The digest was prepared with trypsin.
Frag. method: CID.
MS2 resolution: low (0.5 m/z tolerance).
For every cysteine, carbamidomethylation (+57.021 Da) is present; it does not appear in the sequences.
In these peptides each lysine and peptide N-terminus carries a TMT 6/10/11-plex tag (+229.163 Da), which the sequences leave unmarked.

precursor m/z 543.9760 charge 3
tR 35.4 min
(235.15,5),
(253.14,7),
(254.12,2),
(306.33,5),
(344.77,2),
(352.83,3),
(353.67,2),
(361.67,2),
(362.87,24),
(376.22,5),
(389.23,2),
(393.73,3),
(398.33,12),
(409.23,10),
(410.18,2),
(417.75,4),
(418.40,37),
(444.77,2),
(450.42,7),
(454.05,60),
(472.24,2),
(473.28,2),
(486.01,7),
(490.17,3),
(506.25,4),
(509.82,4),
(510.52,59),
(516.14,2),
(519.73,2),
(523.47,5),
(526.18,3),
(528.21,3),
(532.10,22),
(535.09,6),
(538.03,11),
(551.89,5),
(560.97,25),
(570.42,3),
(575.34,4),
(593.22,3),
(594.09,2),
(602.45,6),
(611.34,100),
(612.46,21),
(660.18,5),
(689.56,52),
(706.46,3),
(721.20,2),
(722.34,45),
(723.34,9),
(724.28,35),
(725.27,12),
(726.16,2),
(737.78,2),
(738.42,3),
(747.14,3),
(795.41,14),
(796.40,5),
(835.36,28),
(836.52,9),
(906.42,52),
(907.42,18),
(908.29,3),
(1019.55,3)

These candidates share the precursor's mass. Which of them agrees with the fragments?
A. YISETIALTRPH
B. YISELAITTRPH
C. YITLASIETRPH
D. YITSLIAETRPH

The answer is B.

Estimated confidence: 99%
Assigned peaks: 235.15 = y2-H2O; 253.14 = y2; 362.87 = y6++; 398.33 = y7++; 409.23 = y3; 410.18 = y3 isotope; 418.40 = b5++; 454.05 = b6++; 506.25 = b2; 510.52 = b7++; 538.03 = precursor-H2O+++; 560.97 = b8++; 575.34 = b3-H2O; 611.34 = y5; 612.46 = y5 isotope; 689.56 = b10++; 722.34 = b4; 723.34 = b4 isotope; 724.28 = y6; 725.27 = y6 isotope; 795.41 = y7; 796.40 = y7 isotope; 835.36 = b5; 836.52 = b5 isotope; 906.42 = b6; 907.42 = b6 isotope; 1019.55 = b7